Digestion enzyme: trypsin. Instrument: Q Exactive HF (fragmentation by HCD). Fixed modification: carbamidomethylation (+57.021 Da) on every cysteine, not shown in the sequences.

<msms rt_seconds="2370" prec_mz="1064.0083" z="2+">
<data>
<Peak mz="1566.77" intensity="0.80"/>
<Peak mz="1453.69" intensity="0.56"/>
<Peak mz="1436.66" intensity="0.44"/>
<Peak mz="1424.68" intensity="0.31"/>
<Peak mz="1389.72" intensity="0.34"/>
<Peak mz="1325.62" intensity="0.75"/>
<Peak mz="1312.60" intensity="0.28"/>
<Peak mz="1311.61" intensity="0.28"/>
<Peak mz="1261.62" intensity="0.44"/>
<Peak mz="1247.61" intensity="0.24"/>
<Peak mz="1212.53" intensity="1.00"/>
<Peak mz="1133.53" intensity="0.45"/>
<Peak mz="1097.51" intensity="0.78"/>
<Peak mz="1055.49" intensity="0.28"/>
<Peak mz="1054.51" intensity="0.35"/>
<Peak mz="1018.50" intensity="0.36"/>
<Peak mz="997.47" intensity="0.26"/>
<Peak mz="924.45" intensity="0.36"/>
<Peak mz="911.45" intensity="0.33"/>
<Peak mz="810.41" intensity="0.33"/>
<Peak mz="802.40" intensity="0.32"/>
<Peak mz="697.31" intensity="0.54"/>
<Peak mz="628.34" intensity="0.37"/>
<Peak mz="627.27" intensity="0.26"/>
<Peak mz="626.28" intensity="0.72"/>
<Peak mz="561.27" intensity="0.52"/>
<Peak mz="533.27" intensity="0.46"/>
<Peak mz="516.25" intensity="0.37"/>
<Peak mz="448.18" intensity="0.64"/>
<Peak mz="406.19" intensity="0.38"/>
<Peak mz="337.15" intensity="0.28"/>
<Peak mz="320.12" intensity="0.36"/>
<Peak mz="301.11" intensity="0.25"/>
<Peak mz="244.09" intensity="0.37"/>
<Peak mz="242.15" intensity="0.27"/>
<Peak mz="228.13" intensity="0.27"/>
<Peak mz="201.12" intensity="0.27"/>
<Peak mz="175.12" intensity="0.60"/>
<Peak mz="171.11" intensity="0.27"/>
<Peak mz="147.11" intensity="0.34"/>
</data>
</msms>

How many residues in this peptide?
20 amino acid residues.

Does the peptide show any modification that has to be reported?
No, none to report.

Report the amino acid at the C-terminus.
K (lysine).

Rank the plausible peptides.
FGDQILQIDGETLAGYSGDK
Assignment confidence: 90%

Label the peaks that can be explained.
147.11 (y(1)), 242.15 (int(QI)), 244.09 (int(DQ)), 301.11 (int(GDQ)), 320.12 (b(3)), 406.19 (y(4)), 448.18 (b(4)), 533.27 (a(5)), 561.27 (b(5)), 626.28 (y(6)), 697.31 (y(7)), 802.40 (b(7)), 810.41 (y(8)), 911.45 (y(9)), 1055.49 (p-NH3^2+), 1097.51 (y(11)), 1212.53 (y(12)), 1325.62 (y(13)), 1436.66 (y(14)-NH3), 1453.69 (y(14)), 1566.77 (y(15))

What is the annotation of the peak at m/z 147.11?
That peak, m/z 147.11, is y(1): the last residue (K), charge 1+.